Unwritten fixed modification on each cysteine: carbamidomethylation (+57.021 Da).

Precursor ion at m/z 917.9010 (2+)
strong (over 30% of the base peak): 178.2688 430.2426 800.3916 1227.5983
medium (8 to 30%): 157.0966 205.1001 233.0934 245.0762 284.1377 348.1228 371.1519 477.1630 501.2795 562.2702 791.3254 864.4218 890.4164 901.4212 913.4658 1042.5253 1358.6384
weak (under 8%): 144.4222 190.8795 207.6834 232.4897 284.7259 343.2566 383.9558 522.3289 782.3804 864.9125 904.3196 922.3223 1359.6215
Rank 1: TMDEMGQEIPSDAPWK
Est. probability: 99%
Molecular formula: C78H119N19O28S2
Theoretical neutral mass: 1833.7913 Da
Mass error: -2.1 ppm
Share of listed intensity explained: 67%
Bond coverage: 9 of 15
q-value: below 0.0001
Taxon: Mus musculus
Fragment ions:
205.1001,a2+
233.0934,b2+
245.0762,internal DE
284.1377,internal PW
348.1228,b3+
371.1519,internal PSDA
430.2426,y3+
477.1630,b4+
501.2795,y4+
782.3804,y7-H2O+
800.3916,y7+
904.3196,b8-H2O+
913.4658,y8+
922.3223,b8+
1042.5253,y9+
1227.5983,y11+
1358.6384,y12+

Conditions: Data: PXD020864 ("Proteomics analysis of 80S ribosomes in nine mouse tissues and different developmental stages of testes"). The sample under study is from Mus musculus. 80S monosomes isolated; proteins extracted in urea buffer, trypsin digested, desalted on tC18 Sep-Pak; nanoLC (Easy-nLC 1200, PepMap C18 trap and 25 cm analytical column) coupled to Orbitrap Fusion Lumos. The sample: material: liver; time: adult; extract: 80S ribosome (monosome) proteins. Protease: trypsin. Tandem mass spectra were obtained on Orbitrap Fusion Lumos by means of HCD fragmentation.